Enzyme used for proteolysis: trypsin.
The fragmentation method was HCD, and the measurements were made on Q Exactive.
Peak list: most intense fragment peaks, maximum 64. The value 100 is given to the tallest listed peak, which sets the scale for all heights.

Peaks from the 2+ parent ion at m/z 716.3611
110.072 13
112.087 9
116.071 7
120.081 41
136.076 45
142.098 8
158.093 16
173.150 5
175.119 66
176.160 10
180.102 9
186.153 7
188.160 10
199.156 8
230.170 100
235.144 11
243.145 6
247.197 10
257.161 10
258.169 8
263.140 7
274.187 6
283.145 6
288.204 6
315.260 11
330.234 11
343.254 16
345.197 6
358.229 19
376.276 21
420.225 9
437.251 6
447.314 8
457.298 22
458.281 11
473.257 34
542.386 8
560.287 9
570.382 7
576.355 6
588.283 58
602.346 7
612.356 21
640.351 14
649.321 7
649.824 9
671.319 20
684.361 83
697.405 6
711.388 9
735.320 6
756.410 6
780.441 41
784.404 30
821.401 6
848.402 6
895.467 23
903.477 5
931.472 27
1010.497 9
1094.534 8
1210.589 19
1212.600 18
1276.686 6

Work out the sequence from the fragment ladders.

The precursor has m/z 716.3611 and charge 2+, which gives a neutral mass of 1430.708 Da.

Take water plus a proton (19.018) as the start and read the y series from the C-terminus:
y1 175.119: +156.101 = R
y2 274.187: +99.068 = V
y3 437.251: +163.064 = Y
y5 697.405: +260.154 = possibly F + L/I
Remainder from the last y ion to MH+: 734.31 = a gap of unknown composition

Series: b; read from: N-terminus; start: a proton (1.007):
b1 358.229: +357.222 = Q with the terminal +229.16
b2 473.257: +115.028 = D
b3 588.283: +115.026 = D
b4 735.320: +147.037 = M(+15.99)
b5 848.402: +113.082 = L/I

Across the two ladders, b 848.402 to the complement of y 437.251: 147.07 = F

For the matched peptide, (tmt)-QDDM(ox)LFYVR, the calculated mass is 1430.707 Da. These steps cannot tell L from I.

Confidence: 0.99
Assigned peaks:
112.09	imm(R-NH3)
120.08	imm(F)
136.08	imm(Y)
158.09	y1-NH3
175.12	y1
230.17	whole tag
257.16	y2-NH3
274.19	y2
330.23	a1
358.23	b1
420.23	y3-NH3
437.25	y3
473.26	b2
560.29	a3
588.28	b3
671.32	b4-CH4SO
684.36	precursor-CH4SO++
697.41	y5
735.32	b4
780.44	y6-CH4SO
784.40	b5-CH4SO
848.40	b5
895.47	y7-CH4SO
931.47	b6-CH4SO
1010.50	y8-CH4SO
1094.53	b7-CH4SO